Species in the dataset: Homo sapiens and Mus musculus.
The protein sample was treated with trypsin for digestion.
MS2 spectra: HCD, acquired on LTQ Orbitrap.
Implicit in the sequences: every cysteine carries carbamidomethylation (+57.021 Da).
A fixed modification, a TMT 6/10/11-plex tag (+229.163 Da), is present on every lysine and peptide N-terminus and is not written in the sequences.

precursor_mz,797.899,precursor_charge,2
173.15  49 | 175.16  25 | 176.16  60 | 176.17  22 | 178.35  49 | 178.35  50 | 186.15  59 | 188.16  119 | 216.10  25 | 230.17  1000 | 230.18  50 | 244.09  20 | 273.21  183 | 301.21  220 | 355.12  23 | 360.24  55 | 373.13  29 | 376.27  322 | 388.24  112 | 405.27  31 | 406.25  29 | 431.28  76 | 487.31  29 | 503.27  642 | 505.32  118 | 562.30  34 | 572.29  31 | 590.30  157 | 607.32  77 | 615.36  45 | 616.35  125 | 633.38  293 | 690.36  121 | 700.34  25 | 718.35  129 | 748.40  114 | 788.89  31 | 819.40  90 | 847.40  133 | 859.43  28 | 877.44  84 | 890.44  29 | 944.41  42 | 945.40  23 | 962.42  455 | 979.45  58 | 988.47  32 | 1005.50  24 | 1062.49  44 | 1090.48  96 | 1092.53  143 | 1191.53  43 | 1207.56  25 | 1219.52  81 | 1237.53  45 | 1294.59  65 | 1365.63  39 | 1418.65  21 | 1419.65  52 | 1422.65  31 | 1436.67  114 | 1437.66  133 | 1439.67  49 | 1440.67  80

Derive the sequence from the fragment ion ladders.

The precursor m/z of 797.899 at charge 2+ translates to a neutral mass of 1593.783 Da.

y ladder (C-terminus first), start = water + proton (19.018):
y1 376.27: +357.25 = K(+229.16)
y2 505.32: +129.05 = E
y3 633.38: +128.06 = Q
y4 748.40: +115.02 = D
y5 877.44: +129.04 = E
y6 1005.50: +128.06 = Q
y7 1092.53: +87.03 = S
y8 1207.56: +115.03 = D
y9 1294.59: +87.03 = S
Gap from the last y ion to MH+: 300.20 = A with the terminal +229.16

b series (read from the N-terminus; start 1.007, a proton):
b1 301.21: +300.20 = A with the terminal +229.16
b2 388.24: +87.03 = S
b3 503.27: +115.03 = D
b4 590.30: +87.03 = S
b5 718.35: +128.05 = Q
b6 847.40: +129.05 = E
b7 962.42: +115.02 = D
b8 1090.48: +128.06 = Q
b9 1219.52: +129.04 = E
Gap from the last b ion to MH+ - H2O: 357.26 = K(+229.16)

Peptide match ASDSQEDQEK; calc. mass 1593.789 Da.

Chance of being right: 99%
Peak annotations: internal SQ 216.10; tag ion 230.17; internal DQ 244.09; a1 273.21; b1 301.21; internal QED-H2O 355.12; a2 360.24; internal QED 373.13; y1 376.27; b2 388.24; y2-H2O 487.31; b3 503.27; y2 505.32; a4 562.30; b4-H2O 572.29; b4 590.30; y3-H2O 615.36; y3-NH3 616.35; y3 633.38; a5 690.36; b5-H2O 700.34; b5 718.35; y4 748.40; precursor-H2O^2 788.89; a6 819.40; b6 847.40; y5-H2O 859.43; y5 877.44; b7-H2O 944.41; b7-NH3 945.40; b7 962.42; y6-NH3 988.47; y6 1005.50; a8 1062.49; b8 1090.48; y7 1092.53; a9 1191.53; y8 1207.56; b9 1219.52; y9 1294.59